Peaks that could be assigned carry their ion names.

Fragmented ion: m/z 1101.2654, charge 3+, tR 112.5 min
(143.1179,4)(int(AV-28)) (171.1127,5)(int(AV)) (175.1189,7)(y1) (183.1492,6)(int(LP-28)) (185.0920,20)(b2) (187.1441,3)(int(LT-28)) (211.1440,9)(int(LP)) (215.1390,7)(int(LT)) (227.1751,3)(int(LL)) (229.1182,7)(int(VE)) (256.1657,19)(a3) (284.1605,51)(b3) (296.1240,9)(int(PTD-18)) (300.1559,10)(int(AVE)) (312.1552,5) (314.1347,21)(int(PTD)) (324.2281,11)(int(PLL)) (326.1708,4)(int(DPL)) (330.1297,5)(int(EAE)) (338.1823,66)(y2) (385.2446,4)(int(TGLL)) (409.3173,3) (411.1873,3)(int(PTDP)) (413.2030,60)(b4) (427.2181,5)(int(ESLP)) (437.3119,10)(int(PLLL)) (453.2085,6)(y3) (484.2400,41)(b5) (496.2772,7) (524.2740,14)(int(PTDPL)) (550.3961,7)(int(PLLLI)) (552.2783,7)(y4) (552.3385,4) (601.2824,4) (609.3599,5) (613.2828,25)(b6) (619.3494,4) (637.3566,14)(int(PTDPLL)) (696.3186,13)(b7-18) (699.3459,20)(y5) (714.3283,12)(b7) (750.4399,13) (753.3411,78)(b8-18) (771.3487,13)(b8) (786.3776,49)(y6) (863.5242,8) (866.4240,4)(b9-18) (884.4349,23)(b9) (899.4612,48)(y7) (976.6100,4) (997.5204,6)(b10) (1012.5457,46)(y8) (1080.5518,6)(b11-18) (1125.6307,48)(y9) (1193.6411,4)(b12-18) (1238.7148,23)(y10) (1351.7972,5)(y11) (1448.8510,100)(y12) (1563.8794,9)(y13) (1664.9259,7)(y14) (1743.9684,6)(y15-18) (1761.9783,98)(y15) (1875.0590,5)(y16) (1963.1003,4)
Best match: [Acetyl]-AAVEAETGLLTLESLPTDPLLLILSFVDYR
Match confidence: 0.99
Modifications: acetylation on the N-terminus
Elemental formula: C152H245N33O48
Monoisotopic mass: 3300.7745 Da
Precursor error: -0.0 ppm
Share of listed intensity explained: 95%
From protein: F-box only protein 3 (Fbxo3, D4ABP9)
Position in protein: 2-31

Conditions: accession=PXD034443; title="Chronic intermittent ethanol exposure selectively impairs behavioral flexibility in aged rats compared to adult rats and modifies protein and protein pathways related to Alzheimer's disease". Source organism: Rattus norvegicus. Sample conditions: material: hippocampus; time: aged (70 weeks old at start); tmt mix: ethanol gavage and water gavage rats; fraction: 11. Cleavage enzyme: trypsin. The mass spectrometer was Q Exactive HF.